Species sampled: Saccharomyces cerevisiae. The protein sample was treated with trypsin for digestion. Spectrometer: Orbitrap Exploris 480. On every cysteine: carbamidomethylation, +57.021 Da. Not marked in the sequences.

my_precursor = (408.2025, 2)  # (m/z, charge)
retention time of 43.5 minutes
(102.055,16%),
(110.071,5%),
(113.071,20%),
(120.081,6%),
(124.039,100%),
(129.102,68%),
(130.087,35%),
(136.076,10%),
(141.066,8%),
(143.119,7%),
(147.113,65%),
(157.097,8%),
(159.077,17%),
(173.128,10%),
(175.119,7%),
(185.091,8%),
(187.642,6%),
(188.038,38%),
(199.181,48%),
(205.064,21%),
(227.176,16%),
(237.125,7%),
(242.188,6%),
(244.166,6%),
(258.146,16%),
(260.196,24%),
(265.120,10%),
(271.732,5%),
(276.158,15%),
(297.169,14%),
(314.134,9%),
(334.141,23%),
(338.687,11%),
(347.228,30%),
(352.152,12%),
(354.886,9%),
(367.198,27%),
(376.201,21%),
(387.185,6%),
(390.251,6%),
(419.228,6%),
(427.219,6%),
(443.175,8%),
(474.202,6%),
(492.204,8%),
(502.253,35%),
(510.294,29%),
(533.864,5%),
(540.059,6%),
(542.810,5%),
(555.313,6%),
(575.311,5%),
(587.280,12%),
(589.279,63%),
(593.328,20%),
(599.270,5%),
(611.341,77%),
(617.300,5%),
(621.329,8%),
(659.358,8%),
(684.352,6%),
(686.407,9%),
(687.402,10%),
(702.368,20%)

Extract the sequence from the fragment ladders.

The precursor m/z of 408.2025 at charge 2+ translates to a neutral mass of 814.390 Da.

y ladder as read from the C-terminus, with water plus a proton (19.018) as the base:
y1 147.113: +128.095 = K
y2 260.196: +113.083 = L/I
y3 347.228: +87.032 = S
y4 510.294: +163.066 = Y
y5 611.341: +101.047 = T
From the last y ion to the intact peptide (MH+): 204.06 = a gap that fits G + M(+15.99) (order open)

That gives {204.06}TYSLK; these steps do not settle the rest. Leu and Ile weigh the same, so both are written L.

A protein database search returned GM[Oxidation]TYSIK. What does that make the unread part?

204.06: GM[Oxidation], 204.057 by calculation
Calculated mass 814.389 Da; observed 814.390 Da.

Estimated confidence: secure, 99%
Labelled peaks: 129.10 y1-H2O, 130.09 y1-NH3, 136.08 imm Y, 141.07 b2-CH4SO, 147.11 y1, 205.06 b2, 242.19 y2-H2O, 260.20 y2, 297.17 y5-H2O^2+, 334.14 int(TYS-H2O), 347.23 y3, 352.15 int(TYS), 376.20 p-CH4SO^2+, 510.29 y4, 593.33 y5-H2O, 611.34 y5